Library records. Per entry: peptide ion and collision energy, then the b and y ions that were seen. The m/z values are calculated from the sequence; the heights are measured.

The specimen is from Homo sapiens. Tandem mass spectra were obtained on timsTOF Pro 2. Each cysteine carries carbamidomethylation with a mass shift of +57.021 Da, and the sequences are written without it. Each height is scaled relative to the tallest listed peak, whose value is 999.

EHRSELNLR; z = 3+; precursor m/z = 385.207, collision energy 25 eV
212.109 402 b3(2+)
288.203 166 y2
402.246 999 y3
510.242 541 b4
512.786 638 y8(2+)
515.330 430 y4
639.284 291 b5
644.373 486 y5
731.405 860 y6
866.411 166 b7

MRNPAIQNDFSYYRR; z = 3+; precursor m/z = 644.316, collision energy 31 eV
402.192 235 b3
446.227 999 y6(2+)
494.283 206 y3
570.282 646 b5
624.791 343 y9(2+)
657.347 353 y4
683.366 401 b6
765.378 607 y12(2+)
822.400 274 y13(2+)
1040.494 382 b9

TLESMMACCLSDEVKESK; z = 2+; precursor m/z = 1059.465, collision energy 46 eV
363.187 731 y3
431.214 410 b4
491.282 999 y4
562.254 392 b5
693.295 214 b6
834.420 624 y7
921.452 214 y8
924.362 196 b8
1034.536 785 y9
1194.567 856 y10
1284.509 375 b11
1354.598 178 y11
1425.635 678 y12
1556.675 178 y13